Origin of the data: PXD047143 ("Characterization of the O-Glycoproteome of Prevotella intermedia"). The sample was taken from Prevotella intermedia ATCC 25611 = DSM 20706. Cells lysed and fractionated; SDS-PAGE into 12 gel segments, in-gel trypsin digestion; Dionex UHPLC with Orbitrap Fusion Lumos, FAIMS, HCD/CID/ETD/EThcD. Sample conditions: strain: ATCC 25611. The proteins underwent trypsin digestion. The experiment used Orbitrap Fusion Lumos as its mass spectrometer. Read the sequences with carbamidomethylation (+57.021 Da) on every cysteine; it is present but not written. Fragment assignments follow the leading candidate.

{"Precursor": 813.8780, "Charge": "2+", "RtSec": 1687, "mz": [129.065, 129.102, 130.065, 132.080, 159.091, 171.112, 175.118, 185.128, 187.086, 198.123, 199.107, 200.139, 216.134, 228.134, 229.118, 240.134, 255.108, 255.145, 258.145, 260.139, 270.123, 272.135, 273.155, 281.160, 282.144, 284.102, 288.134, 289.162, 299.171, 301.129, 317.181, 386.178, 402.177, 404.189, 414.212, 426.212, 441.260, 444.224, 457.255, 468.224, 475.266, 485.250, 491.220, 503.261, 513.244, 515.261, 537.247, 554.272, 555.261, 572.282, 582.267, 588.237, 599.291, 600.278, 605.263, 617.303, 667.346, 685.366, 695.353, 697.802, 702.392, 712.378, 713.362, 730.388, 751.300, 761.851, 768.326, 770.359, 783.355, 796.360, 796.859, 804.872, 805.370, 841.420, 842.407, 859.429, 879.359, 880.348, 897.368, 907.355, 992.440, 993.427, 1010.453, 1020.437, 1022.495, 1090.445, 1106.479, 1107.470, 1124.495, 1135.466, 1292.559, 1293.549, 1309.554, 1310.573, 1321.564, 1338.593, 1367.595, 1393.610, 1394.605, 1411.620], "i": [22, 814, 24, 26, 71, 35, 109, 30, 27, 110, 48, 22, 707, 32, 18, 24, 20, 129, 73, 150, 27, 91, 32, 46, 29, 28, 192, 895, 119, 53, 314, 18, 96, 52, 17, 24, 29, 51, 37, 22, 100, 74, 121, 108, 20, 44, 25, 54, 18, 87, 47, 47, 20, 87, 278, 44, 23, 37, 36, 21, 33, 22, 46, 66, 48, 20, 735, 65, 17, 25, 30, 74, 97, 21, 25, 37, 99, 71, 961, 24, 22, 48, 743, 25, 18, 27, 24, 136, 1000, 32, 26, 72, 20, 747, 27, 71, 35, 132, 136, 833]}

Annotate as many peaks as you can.
y1 (175.118); y2 (289.162); y3 (404.189); y4 (491.220); y5 (605.263); y6 (768.326); y7 (897.368); y8 (1010.453); y9 (1124.495); y10 (1310.573); y11 (1411.620); y12++ (770.359); b2 (216.134); b3 (317.181); b4 (503.261); b5 (617.303); b6 (730.388); b7 (859.429); b8 (1022.495); b11 (1338.593); y2-NH3 (272.135); y3-H2O (386.178); y5-NH3 (588.237); y6-NH3 (751.300); y7-H2O (879.359); y7-NH3 (880.348); y8-H2O (992.440); y8-NH3 (993.427); y9-H2O (1106.479); y9-NH3 (1107.470); y10-H2O (1292.559); y10-NH3 (1293.549); y11-H2O (1393.610); y11-NH3 (1394.605); y11-NH3++ (697.802); y12-NH3++ (761.851); b2-H2O (198.123); b2-NH3 (199.107); b3-H2O (299.171); b4-H2O (485.250); b5-H2O (599.291); b5-NH3 (600.278); b6-H2O (712.378); b6-NH3 (713.362); b7-H2O (841.420); b7-NH3 (842.407); b11-NH3 (1321.564); a4 (475.266); a6 (702.392); prec-H2O++ (804.872); prec-NH3++ (805.370); int(NL-CO) (200.139); int(NL) (228.134); int(TW-CO) (260.139); int(TW-H2O) (270.123); int(TW) (288.134); int(WN) (301.129); int(TWN) (402.177); int(WNL) (414.212); int(TWNL) (515.261); immonium W (159.091)

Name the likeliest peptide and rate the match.
SKTWNLEYNSDNR [0.99]

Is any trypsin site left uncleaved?
n = 1; after K2.

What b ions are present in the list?
b2, b3, b4, b5, b6, b7, b8 and b11.

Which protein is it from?
Uncharacterized protein (CTM46_08640, A0A2D3LLM4), residues 134 to 146 (shared; other genes: 8).

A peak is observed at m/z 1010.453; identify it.
m/z 1010.453 = y8; the last 8 residues (LEYNSDNR), charge 1+.